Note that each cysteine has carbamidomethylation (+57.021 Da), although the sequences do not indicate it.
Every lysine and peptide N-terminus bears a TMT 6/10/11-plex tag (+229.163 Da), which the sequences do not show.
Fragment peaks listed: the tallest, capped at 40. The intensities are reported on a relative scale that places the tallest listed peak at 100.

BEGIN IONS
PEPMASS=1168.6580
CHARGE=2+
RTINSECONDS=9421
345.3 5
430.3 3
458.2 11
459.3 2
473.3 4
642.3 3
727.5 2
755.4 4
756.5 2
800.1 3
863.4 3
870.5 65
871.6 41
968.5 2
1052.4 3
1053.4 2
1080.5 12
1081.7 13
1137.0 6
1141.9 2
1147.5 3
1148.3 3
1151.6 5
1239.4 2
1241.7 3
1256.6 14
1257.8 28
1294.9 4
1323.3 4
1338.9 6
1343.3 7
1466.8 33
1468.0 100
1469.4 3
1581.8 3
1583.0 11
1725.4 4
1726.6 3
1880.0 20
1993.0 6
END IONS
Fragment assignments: 1256.6 is y11, 1466.8 is y13 +PL, 1581.8 is y14 +D, 345.3 is b1 +D, 458.2 is b2 +L, 642.3 is b4 +PS, 755.4 is b5 +L, 870.5 is b6 +D, 1080.5 is b8 +PL, 430.3 is a2, 727.5 is a5, 459.3 is b2+i, 756.5 is b5+i, 871.6 is b6+i
Assignment: DLPSLDPLPPYVLAEAQLR
Reliability: fairly confident, 90%
Modifications: only the fixed ones; Chemical formula: C105[13C]4H175N24[15N]O31; Precursor mass error: +1.0 ppm; Intensity explained: 45%; Bonds covered: 6 of 18; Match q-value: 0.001; Protein match: Cytoplasmic tRNA 2-thiolation protein 2 (Ctu2, Q3U308); Residues: 474-492; Species: Mus musculus; Measured neutral mass: 2335.301 Da

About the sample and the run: The biological source of the sample is Mus musculus. Recorded for this sample: strain: C57BL/6J background; material: hippocampus; time: postnatal day 20; extract: total proteome (phospho-enrichment flow-through), high-pH reversed-phase fraction; tmt mix: 5 control and 5 Ndr1/2 double knockout hippocampi; fraction: high-pH fraction 4. Digest: trypsin. Instrument: Orbitrap Eclipse; fragmentation: CID. MS2 resolution: low (0.5 m/z tolerance).